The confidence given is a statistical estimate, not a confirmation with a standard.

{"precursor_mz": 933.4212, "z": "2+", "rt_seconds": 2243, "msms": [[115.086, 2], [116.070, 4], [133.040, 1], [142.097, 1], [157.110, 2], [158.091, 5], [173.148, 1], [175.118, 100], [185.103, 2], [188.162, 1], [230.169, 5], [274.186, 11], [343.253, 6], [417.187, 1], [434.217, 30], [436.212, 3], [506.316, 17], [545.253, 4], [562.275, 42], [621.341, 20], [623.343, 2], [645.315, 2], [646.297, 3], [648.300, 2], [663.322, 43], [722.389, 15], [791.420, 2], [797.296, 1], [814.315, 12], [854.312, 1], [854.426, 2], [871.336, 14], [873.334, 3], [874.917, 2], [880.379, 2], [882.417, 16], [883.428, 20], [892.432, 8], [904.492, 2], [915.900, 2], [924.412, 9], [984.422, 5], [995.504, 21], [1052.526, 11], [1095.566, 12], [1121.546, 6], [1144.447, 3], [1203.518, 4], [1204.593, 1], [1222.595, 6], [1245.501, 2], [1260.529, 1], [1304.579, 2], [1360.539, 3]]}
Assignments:
ion	m/z
y1-H2O	157.110
y1-NH3	158.091
y1	175.118
intact tag	230.169
y2	274.186
b1	343.253
y3-NH3	417.187
y3	434.217
b2	506.316
y4-NH3	545.253
y4	562.275
b3	621.341
y5-H2O	645.315
y5-NH3	646.297
y5	663.322
b4	722.389
y6-NH3	797.296
y6	814.315
y7-NH3	854.312
a5	854.426
y7	871.336
b5	882.417
parent-H2O(2+)	924.412
y8	984.422
b6	995.504
b7	1052.526
y9	1144.447
b8	1203.518
y10	1245.501
Candidate: (tmt)-IYDTC(cam)IGC(triox)TQC(cam)VR - 0.90
Modifications: a TMT 6/10/11-plex tag on the N-terminus, carbamidomethylation on C5, trioxidation on C8 and carbamidomethylation on C11; Monoisotopic mass: 1864.8320 Da; Share of listed intensity explained: 82%; Protein match: Photosystem I iron-sulfur center (psaC, A0A0S2ICM7); Observed mass: 1864.828 Da; Residues the ladder does not order: none

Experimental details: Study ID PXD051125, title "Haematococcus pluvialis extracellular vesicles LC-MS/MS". Recorded for this sample: organism: Haematococcus pluvialis; material: extracellular vesicles from culture medium; treatment: high light (350 µmol/m2/s) and sodium acetate (45 mM) stress; extract: exosome protein extraction kit, tryptic peptides; method: TMT labelling, HPLC fractionation, LC-MS/MS. The enzyme used for digestion was trypsin.